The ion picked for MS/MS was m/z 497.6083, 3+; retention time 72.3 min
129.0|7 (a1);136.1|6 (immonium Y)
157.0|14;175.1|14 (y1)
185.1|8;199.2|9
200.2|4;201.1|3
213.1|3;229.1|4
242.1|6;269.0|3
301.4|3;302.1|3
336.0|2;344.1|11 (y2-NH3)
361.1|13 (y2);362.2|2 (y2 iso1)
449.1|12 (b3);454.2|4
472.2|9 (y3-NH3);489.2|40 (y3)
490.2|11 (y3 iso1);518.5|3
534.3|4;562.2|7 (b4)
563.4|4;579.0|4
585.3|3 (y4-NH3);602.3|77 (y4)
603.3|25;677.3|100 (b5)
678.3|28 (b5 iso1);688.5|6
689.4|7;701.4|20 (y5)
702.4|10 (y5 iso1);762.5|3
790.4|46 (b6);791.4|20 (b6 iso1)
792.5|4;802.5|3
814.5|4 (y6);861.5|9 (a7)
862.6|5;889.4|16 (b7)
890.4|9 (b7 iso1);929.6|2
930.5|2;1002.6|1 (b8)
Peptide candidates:
1. REYIDLVIQWR - 99%
Modifications: none
Chemical formula: C69H107N19O18
Precursor mass error: -0.7 ppm
Backbone bonds with an ion: 8 of 10
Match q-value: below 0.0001
Protein match: E3 ubiquitin-protein ligase NEDD4-like (Nedd4l, Q8CFI0)
Position in protein: 834-844
Species: Mus musculus
Precursor neutral mass: 1489.803 Da
Order not fixed by the main ion series: R1-Y3

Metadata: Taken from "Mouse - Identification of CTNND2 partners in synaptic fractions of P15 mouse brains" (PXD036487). The sample derives from Mus musculus. Experimental condition: strain: Swiss; material: brain synaptic membrane fraction; time: postnatal day 15. The digesting enzyme was trypsin. Note that the data were acquired on Orbitrap Fusion with HCD fragmentation. Low-resolution MS/MS; allow 0.5 m/z on fragment masses.